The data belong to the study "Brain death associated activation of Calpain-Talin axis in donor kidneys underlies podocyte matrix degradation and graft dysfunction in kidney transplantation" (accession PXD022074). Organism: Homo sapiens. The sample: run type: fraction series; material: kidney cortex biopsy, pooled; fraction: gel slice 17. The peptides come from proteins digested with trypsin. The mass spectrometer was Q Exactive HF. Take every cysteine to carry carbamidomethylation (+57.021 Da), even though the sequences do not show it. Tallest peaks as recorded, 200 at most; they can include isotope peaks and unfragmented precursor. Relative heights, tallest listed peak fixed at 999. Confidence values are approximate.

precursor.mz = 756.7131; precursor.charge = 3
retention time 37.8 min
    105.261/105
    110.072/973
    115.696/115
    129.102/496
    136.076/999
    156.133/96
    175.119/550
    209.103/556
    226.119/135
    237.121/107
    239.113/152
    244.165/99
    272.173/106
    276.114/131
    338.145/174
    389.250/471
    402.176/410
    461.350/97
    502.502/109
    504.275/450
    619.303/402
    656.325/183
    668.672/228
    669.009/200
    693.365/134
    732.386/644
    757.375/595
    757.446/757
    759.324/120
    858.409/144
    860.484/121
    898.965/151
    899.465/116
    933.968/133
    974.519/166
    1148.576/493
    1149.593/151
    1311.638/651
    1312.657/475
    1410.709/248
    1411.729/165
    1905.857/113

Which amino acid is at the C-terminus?
Residue: arginine (R).

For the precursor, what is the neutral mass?
Applying (m/z − 1.00728) × 3 yields 2267.117 Da.

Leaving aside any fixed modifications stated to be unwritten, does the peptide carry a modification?
No, none to report.

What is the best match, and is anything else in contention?
YTHAANTVVYSSNKIDDTIR, probability 99%

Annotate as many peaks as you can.
imm. H 110.072
imm. Y 136.076
y1 175.119
internal HA 209.103
a2 237.121
internal TH 239.113
y3 389.250
b3 402.176
y4 504.275
y5 619.303
y11^2+ 656.325
y18^3+ 668.672
y18^3+ 13C 669.009
y6 732.386
b7 759.324
b8 858.409
y7 860.484
y17^2+ 933.968
y8 974.519
y10 1148.576
y11 1311.638
y12 1410.709